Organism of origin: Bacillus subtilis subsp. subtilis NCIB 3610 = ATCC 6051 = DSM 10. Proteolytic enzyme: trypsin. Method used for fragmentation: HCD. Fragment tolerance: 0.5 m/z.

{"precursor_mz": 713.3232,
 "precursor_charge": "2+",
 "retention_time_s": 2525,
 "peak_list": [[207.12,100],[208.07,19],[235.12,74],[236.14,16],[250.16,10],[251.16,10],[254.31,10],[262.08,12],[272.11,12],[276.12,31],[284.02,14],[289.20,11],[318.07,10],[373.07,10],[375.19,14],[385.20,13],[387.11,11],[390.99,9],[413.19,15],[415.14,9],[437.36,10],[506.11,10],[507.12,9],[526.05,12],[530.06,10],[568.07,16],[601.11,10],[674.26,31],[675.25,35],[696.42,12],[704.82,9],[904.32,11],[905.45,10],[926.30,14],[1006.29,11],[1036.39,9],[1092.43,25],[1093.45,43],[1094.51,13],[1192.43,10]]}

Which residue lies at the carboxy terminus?
Lysine, i.e. K.

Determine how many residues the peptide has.
It contains 13 residues.

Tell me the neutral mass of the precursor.
Mass (neutral) 1424.632 Da, computed as (m/z − 1.00728) × 2.

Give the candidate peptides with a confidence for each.
SFVGMDDPAMLDK
Reliability: secure, 99%
Close rivals: none

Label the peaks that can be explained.
a2 (207.12), b2 (235.12), y2 (262.08), b4-H2O (373.07), y3 (375.19), y4 (506.11), y6 (674.26), y8 (904.32), y10 (1092.43)

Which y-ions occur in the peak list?
y2, y3, y4, y6, y8 and y10.

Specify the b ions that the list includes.
b2.

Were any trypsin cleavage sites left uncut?
None were missed.

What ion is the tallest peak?
m/z 207.12 is due to a2, that is, the first 2 residues (SF), charge 1+, minus CO.